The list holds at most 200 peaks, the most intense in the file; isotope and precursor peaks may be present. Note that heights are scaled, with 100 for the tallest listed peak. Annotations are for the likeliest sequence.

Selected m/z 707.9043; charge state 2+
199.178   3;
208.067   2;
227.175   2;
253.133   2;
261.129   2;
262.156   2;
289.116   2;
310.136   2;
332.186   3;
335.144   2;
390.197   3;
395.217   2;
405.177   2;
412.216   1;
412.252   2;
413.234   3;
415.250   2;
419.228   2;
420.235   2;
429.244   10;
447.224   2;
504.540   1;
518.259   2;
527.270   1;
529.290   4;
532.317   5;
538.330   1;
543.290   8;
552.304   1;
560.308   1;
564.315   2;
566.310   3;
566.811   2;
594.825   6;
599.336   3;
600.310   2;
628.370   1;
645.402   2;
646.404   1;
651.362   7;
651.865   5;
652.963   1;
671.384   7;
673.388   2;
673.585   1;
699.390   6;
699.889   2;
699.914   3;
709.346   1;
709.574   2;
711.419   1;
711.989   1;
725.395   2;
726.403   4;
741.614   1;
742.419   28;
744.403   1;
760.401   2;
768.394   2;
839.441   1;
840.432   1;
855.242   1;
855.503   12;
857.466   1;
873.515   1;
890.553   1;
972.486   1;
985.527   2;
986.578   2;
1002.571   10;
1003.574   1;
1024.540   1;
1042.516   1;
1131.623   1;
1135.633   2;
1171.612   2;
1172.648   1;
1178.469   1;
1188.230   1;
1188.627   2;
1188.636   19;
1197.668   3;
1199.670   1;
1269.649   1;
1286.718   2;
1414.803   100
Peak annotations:
y4 429.244
y5 543.290
y6 671.384
y7 742.419
y8 855.503
y9 1002.571
y10 1131.623
y10²⁺ 566.310
y11 1188.636
y11²⁺ 594.825
y12²⁺ 651.362
b2 227.175
b4 413.234
b5 560.308
b6 673.388
b9 986.578
b11 1197.668
b11²⁺ 599.336
y4-NH3 412.216
y7-NH3 725.395
y11-NH3 1171.612
a2 199.178
precursor-NH3²⁺ 699.390
precursor 1414.803
int. IGEF 447.224
y10²⁺ M+1 566.811
y12²⁺ M+1 651.865
precursor-NH3²⁺ M+1 699.889
y9 M+1 1003.574
Peptide matches: {"LIGEFIAKNPNAK": "99%"}
Modifications: none
Formula: C65H107N17O18
Bonds covered: 10 of 12
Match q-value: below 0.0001

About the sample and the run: The sample was prepared from Flavobacterium johnsoniae. Sample conditions: medium: CYE medium. The digesting enzyme was trypsin. Spectra from timsTOF Pro.